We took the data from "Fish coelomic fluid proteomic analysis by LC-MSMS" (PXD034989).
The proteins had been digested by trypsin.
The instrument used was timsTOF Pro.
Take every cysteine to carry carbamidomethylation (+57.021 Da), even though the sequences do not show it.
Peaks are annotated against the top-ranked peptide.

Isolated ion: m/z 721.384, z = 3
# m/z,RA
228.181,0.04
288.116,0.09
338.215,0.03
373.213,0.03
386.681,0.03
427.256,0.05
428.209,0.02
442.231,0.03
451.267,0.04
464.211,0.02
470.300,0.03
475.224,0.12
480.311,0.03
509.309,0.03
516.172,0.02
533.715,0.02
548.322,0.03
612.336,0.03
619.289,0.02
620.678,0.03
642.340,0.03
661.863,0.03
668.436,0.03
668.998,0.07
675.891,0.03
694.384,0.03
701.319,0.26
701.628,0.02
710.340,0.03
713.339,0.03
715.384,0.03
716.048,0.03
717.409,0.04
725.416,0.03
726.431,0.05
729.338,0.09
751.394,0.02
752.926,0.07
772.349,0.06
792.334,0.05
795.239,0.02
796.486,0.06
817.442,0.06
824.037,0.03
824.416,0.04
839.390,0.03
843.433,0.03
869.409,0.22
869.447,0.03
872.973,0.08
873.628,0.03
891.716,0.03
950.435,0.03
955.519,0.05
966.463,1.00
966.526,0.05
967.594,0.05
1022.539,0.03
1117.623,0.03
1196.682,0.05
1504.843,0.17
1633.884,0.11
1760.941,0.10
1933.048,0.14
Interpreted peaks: {"288.116": "b(3)", "386.681": "y(7)++", "427.256": "int(EALL)", "428.209": "int(EGIQ)", "442.231": "int(IQEA)", "475.224": "y(4)", "701.319": "y(6)", "715.384": "p-H2O+++", "717.409": "y(13)++", "729.338": "b(7)", "752.926": "y(14)++", "772.349": "y(7)", "817.442": "y(15)++", "824.416": "b(8)-H2O", "869.409": "y(8)", "966.463": "y(9)", "966.526": "y(18)++", "1022.539": "y(19)-NH3++", "1196.682": "b(11)", "1504.843": "y(14)", "1633.884": "y(15)"}
Interpretation: TEGIQEALLKLPPAPENADR, confident
PTMs: none | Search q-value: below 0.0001 | Precursor neutral mass: 2161.130 Da | Order not shown by the fragments: T1-E2, I4-Q5, L8-L11, P15-E16, N17-R20